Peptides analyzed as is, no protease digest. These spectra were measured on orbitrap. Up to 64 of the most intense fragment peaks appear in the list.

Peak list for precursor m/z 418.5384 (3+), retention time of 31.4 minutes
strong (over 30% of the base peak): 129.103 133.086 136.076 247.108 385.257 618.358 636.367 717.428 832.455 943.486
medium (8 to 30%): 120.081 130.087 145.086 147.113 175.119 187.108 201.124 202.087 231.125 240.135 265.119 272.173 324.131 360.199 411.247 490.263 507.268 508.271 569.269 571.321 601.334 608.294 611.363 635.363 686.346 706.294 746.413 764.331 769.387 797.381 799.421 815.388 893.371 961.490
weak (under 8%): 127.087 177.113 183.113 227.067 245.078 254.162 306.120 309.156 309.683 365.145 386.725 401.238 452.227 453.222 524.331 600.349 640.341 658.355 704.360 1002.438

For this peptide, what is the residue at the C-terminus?
K, that is, lysine.

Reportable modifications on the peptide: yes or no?
Modifications to report: none.

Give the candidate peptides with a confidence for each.
EYEDVSRVEK
Assignment confidence: 99%

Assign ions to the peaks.
147.11,y1
618.36,y5
309.68,y5(2+)
717.43,y6
832.46,y7
961.49,y8
129.10,y1-H2O
130.09,y1-NH3
600.35,y5-H2O
601.33,y5-NH3
943.49,y8-H2O
265.12,a2
136.08,immonium Y

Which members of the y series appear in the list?
y1, y5, y6, y7 and y8.